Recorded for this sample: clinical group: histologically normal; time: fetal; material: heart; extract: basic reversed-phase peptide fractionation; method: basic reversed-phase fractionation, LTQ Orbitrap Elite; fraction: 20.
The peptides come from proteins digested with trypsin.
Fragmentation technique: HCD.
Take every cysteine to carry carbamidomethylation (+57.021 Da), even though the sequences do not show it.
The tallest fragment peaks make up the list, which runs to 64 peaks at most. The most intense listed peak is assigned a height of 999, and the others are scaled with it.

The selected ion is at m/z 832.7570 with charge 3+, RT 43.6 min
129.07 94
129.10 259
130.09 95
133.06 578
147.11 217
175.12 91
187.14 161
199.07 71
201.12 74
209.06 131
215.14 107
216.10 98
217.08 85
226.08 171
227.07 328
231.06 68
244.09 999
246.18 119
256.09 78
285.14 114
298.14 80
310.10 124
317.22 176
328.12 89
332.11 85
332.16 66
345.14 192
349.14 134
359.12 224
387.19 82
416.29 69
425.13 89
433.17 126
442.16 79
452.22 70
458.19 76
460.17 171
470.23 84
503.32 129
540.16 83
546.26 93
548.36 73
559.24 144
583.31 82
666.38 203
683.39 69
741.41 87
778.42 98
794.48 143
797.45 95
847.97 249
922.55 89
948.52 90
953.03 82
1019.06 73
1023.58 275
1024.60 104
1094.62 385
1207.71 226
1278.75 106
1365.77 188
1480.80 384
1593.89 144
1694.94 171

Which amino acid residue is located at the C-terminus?
K, that is, lysine.

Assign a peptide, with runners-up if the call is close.
DQTDDQVTIDSALATQKYSVAVK
Posterior probability: 0.99

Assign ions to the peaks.
244.09 [b2] | 1094.62 [y10] | 1480.80 [y14] | 227.07 [b2-17] | 1023.58 [y9] | 129.10 [y1-18] | 847.97 [y16(2+)] | 1207.71 [y11] | 359.12 [internal DDQ] | 147.11 [y1] | 666.38 [y6] | 345.14 [b3] | 1365.77 [y13] | 317.22 [y3] | 1694.94 [y16] | 460.17 [b4] | 226.08 [b2-18] | 187.14 [internal TI-28] | 1593.89 [y15] | 794.48 [y7] | 503.32 [y5] | 246.18 [y2] | 215.14 [internal TI] | 1278.75 [y12] | 216.10 [a2] | 130.09 [y1-17] | 797.45 [y15(2+)] | 328.12 [b3-17] | 332.11 [internal TDD] | 217.08 [internal TD] | 387.19 [internal IDSA] | 953.03 [y18-17(2+)] | 442.16 [b4-18] | 458.19 [internal DDQV] | 201.12 [internal VT] | 1019.06 [y19(2+)] | 199.07 [internal TD-18] | 683.39 [y13(2+)] | 416.29 [y4] | 231.06 [internal DD]

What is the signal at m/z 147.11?
m/z 147.11, ion y1, the last residue (K), charge 1+.

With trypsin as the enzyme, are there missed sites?
Number missed: 1, directly after K17.